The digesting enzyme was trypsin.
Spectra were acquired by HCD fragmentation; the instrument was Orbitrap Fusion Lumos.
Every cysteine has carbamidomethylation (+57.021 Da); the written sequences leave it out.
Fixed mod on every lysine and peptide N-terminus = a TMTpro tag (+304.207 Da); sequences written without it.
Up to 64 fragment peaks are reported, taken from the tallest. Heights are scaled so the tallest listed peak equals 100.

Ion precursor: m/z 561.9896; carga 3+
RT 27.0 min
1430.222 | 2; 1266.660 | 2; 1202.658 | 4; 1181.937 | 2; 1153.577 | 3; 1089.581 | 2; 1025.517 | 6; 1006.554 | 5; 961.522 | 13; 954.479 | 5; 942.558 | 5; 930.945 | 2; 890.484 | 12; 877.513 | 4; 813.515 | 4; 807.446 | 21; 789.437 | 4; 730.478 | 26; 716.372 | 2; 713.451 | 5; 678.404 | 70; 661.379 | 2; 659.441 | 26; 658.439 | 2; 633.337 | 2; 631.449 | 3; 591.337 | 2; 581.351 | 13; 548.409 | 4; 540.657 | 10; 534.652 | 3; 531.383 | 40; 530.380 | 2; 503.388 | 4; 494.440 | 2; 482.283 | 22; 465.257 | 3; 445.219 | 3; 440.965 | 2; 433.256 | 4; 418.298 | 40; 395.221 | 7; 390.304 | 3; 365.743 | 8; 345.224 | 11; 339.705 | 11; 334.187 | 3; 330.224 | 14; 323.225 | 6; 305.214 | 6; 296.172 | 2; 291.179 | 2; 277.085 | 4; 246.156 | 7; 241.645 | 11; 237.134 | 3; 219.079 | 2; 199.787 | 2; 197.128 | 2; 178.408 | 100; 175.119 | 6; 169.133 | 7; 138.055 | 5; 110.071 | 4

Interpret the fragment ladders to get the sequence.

Precursor m/z 561.9896 at 3+ works out to 1682.947 Da neutral mass.

For the y series, read from the C-terminus and start from water plus a proton (19.018):
y1 175.119: +156.101 = R
y2 246.156: +71.037 = A
y3 345.224: +99.068 = V
y4 482.283: +137.059 = H
y5 581.351: +99.068 = V
y6 678.404: +97.053 = P
y7 807.446: +129.042 = E
y8 954.479: +147.033 = M(+15.99)
y9 1025.517: +71.038 = A
y10 1153.577: +128.060 = Q
y11 1266.660: +113.083 = L/I
Going from the last y ion to the whole peptide (MH+): 417.29 = L/I with the terminal +304.21

b ions: N-terminus first, starting mass one proton (1.007):
b1 418.298: +417.291 = L/I with the terminal +304.21
b2 531.383: +113.085 = L/I
b3 659.441: +128.058 = Q
b4 730.478: +71.037 = A
b5 877.513: +147.035 = M(+15.99)
b6 1006.554: +129.041 = E

Match: LLQAM[Oxidation]EPVHVAR, calculated mass 1682.946 Da. The mass differences alone cannot distinguish L from I.

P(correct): 0.99
Peak identities:
m/z 110.071: imm H
m/z 169.133: int(PV-CO)
m/z 175.119: y1
m/z 197.128: int(PV)
m/z 219.079: int(AM[Oxidation])
m/z 237.134: int(VH)
m/z 241.645: y4++
m/z 246.156: y2
m/z 277.085: int(M[Oxidation]E)
m/z 291.179: y5++
m/z 305.214: cleaved tag
m/z 334.187: int(PVH)
m/z 339.705: y6++
m/z 345.224: y3
m/z 390.304: a1
m/z 395.221: y7-H2O++
m/z 418.298: b1
m/z 433.256: int(PVHV)
m/z 465.257: y4-NH3
m/z 482.283: y4
m/z 503.388: a2
m/z 531.383: b2
m/z 540.657: parent-CH4SO+++
m/z 581.351: y5
m/z 631.449: a3
m/z 659.441: b3
m/z 661.379: y6-NH3
m/z 678.404: y6
m/z 713.451: b4-NH3
m/z 730.478: b4
m/z 789.437: y7-H2O
m/z 807.446: y7
m/z 813.515: b5-CH4SO
m/z 877.513: b5
m/z 890.484: y8-CH4SO
m/z 942.558: b6-CH4SO
m/z 954.479: y8
m/z 961.522: y9-CH4SO
m/z 1006.554: b6
m/z 1025.517: y9
m/z 1089.581: y10-CH4SO
m/z 1153.577: y10
m/z 1202.658: y11-CH4SO
m/z 1266.660: y11